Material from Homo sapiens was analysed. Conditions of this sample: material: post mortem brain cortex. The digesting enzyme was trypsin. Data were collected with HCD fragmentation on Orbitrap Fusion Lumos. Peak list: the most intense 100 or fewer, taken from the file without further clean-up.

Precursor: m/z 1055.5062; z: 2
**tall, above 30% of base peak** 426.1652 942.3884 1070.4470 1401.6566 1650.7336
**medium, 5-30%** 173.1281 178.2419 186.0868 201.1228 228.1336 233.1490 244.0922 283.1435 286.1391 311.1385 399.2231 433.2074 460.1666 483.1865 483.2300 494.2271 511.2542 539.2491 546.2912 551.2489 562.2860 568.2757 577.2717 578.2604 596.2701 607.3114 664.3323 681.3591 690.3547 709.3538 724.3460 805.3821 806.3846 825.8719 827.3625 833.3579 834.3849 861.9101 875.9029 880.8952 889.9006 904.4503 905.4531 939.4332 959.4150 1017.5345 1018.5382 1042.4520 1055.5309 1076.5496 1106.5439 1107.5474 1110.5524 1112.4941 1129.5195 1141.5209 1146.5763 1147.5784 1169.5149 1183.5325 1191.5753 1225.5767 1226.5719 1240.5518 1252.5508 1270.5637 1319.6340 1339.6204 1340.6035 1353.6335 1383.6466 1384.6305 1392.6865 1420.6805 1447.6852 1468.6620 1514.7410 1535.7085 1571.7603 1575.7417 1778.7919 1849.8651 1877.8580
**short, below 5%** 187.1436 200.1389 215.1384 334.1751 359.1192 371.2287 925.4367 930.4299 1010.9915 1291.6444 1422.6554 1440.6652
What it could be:
- YFDLGLPNRDQTDDQVTI - 99%
Modifications: none
Chemical formula: C92H140N24O33
Share of listed intensity explained: 54%
Bonds covered: 13 of 17
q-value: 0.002
Source protein: Isocitrate dehydrogenase [NADP], mitochondrial (IDH2, P48735)
Protein positions: 81-98
Taxon: Homo sapiens
Observed mass: 2108.998 Da
Peptide ends: one end was not made by the enzyme
Residues the ladder does not order: Y1-F2, P7-R9, T17-I18
Peak identities: VT-CO internal at 173.1281, QV-CO internal at 200.1389, VT internal at 201.1228, y2-H2O+ at 215.1384, QV internal at 228.1336, y2+ at 233.1490, DQ internal at 244.0922, a2+ at 283.1435, DLG internal at 286.1391, b2+ at 311.1385, DDQ internal at 359.1192, DLGL internal at 399.2231, b3+ at 426.1652, FDLG internal at 433.2074, DQTD internal at 460.1666, PNRD internal at 483.2300, a4+ at 511.2542, b4+ at 539.2491, a5+ at 568.2757, b5-H2O+ at 578.2604, b5+ at 596.2701, a6+ at 681.3591, b6+ at 709.3538, b14++ at 825.8719, b15-H2O++ at 880.8952, b15++ at 889.9006, b16-H2O++ at 930.4299, b16++ at 939.4332, b9+ at 1076.5496, b10+ at 1191.5753, a11+ at 1291.6444, b11+ at 1319.6340, y12-H2O+ at 1383.6466, y12-NH3+ at 1384.6305, a12+ at 1392.6865, y12+ at 1401.6566, b12+ at 1420.6805, y13+ at 1514.7410, b13+ at 1535.7085, y14+ at 1571.7603, b14+ at 1650.7336, b15+ at 1778.7919, a16+ at 1849.8651, b16+ at 1877.8580